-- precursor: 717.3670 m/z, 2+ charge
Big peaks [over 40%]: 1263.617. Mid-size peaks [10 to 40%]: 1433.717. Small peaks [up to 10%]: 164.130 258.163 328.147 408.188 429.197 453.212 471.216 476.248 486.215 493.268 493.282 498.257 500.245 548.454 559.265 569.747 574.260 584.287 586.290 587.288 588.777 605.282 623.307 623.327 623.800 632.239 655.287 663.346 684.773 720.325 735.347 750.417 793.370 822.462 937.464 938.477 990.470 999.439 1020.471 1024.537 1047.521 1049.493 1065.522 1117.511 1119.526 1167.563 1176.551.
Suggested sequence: AVPTEDAKEFAQK
ID confidence: good, 90%
Modifications: none; Chemical formula: C63H100N16O22; Calculated mass: 1432.7198 Da; Cleavages seen: 5 of 12; Residues whose order the peaks leave open: A1-V2, P3-T4, D6-A7, K8-E9, F10-K13
What each peak is: 476.248 [y4-NH3], 493.282 [y4], 498.257 [b5], 623.307 [y11-H2O(2+)], 623.800 [y11-NH3(2+)], 750.417 [y6], 1047.521 [y9-H2O], 1065.522 [y9], 1263.617 [y11]

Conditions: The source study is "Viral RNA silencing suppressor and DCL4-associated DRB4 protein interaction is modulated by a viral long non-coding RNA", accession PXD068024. The analysed material came from Nicotiana benthamiana. Conditions of this sample: material: leaf; treatment: TurboID-EYFP-p14 (bait); extract: streptavidin enrichment of biotinylated proteins; dose: 200 µM biotin; time: 40 h post-infiltration plus 6 h biotin; method: timsTOF Pro 2, DDA. The digestion used trypsin.